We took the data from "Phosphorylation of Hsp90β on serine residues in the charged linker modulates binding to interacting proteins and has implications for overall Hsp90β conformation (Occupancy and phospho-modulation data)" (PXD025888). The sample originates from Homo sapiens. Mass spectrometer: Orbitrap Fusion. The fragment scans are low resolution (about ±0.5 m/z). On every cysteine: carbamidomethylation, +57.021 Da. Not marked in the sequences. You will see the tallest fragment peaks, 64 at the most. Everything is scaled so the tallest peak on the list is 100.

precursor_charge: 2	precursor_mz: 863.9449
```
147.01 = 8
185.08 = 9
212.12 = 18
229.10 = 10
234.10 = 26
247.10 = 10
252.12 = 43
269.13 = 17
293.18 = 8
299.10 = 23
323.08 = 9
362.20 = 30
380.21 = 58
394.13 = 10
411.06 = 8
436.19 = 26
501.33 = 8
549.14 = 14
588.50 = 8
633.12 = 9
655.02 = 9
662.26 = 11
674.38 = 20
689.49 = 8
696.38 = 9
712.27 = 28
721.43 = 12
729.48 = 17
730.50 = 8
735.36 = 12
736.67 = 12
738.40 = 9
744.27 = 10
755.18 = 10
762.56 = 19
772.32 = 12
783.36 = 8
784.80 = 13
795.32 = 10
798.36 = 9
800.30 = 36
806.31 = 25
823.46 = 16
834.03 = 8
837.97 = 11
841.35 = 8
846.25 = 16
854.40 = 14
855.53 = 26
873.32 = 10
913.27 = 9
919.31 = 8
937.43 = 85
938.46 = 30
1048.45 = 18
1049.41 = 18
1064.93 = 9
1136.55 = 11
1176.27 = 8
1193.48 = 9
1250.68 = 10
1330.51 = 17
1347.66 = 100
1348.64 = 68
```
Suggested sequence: DK[Label:13C(6)15N(2)]QPNAQPQYLHGSK[Label:13C(6)15N(2)] (prob. 99%)
Mods: a heavy SILAC label on K2 and a heavy SILAC label on K15
Formula: C62[13C]12H115N19[15N]4O24
Calculated monoisotopic mass: 1725.8769 Da
Neutral mass: 1725.875 Da
Residues whose order the peaks leave open: P8-Q9, G13-K15
Assignments:
y12	1347.66
y8	937.43
y12 isotope	1348.64
b3	380.21
b2	252.12
b3-H2O	362.20
y8 isotope	938.46
y6	712.27
b2-H2O	234.10
y4	436.19
y14++	806.31
y3	299.10
y12++	674.38
y9-NH3	1048.45
y5	549.14
b7-H2O	772.32
b6	662.26
y10	1136.55
y11	1250.68
y13++	738.40